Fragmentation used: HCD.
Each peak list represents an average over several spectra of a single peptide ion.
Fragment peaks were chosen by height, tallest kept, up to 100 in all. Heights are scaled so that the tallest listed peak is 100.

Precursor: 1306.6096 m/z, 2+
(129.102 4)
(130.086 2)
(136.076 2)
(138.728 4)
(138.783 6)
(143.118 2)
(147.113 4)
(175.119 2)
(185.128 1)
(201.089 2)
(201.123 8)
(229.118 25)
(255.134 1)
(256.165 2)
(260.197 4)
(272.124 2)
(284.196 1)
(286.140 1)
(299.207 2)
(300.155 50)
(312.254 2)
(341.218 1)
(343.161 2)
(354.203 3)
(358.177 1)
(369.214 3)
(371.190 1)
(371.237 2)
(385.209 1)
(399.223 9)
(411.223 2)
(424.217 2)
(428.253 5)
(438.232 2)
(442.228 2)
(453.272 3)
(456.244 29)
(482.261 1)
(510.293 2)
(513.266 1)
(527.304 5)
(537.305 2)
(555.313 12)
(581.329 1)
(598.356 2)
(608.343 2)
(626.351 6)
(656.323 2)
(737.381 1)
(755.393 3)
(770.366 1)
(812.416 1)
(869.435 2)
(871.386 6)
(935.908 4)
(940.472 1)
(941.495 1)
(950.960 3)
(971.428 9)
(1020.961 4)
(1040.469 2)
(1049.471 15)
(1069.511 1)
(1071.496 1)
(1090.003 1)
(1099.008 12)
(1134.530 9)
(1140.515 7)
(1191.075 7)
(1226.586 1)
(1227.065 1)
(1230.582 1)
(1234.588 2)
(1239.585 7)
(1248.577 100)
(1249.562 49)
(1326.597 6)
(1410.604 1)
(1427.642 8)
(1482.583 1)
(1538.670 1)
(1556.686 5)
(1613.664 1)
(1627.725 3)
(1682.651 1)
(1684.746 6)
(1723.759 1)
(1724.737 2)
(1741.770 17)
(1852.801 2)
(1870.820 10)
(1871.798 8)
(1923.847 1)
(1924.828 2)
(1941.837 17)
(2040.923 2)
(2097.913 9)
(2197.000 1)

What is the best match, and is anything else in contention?
1. DLAVGVAEGGAETWC[Carbamidomethyl]DRELYC[Carbamidomethyl]LK | very high, 99%

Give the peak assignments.
y1-18 (129.102), y1-17 (130.086), Imm-Y (136.076), y1 (147.113), a2 (201.123), b2 (229.118), int VGV (256.165), y2 (260.197), int LAV (284.196), b3 (300.155), int LAVG (341.218), b4 (399.223), a5 (428.253), b5-18 (438.232), b5 (456.244), b6-18 (537.305), b6 (555.313), a7 (598.356), b7-18 (608.343), b7 (626.351), b8-18 (737.381), b8 (755.393), b9 (812.416), b10 (869.435), b11 (940.472), b12 (1069.511)